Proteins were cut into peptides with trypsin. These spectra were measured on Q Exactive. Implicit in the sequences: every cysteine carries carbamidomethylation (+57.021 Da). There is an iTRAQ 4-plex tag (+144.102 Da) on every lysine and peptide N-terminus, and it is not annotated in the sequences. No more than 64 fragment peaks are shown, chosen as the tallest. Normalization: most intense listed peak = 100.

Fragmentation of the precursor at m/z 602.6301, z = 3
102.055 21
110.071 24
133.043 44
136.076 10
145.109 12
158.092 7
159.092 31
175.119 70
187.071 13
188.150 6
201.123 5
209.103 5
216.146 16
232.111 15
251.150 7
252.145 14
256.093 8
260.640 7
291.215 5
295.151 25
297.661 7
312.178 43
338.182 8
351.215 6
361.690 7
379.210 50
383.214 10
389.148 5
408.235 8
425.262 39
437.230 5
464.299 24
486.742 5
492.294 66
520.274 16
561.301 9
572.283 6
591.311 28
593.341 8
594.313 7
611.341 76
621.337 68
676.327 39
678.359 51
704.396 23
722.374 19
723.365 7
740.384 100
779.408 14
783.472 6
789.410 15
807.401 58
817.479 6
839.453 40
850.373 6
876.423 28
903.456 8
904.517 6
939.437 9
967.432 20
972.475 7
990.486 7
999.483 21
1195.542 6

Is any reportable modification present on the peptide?
No modification to report.

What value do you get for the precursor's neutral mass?
1804.868 Da; that is (m/z − 1.00728) times 3.

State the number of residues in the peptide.
Residue count: 13.

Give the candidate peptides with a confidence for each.
* AYLEGECVEWLHR, 99%

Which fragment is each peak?
102.055 immonium E, 110.071 immonium H, 133.043 immonium C(cam), 136.076 immonium Y, 145.109 whole tag, 158.092 y1-17, 159.092 immonium W, 175.119 y1, 187.071 int EG, 188.150 a1, 216.146 b1, 251.150 int LH, 295.151 y2-17, 297.661 y4-17(2+), 312.178 y2, 351.215 a2, 361.690 y5-18(2+), 379.210 b2, 389.148 int ECV, 408.235 y3-17, 425.262 y3, 437.230 int WLH, 464.299 a3, 492.294 b3, 593.341 a4, 594.313 y4-17, 611.341 y4, 621.337 b4, 678.359 b5, 722.374 y5-18, 740.384 y5, 779.408 a6, 807.401 b6, 839.453 y6, 939.437 a7, 967.432 b7, 999.483 y7, 1195.542 b9

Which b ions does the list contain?
b1, b2, b3, b4, b5, b6, b7 and b9.

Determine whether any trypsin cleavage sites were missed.
Zero missed sites.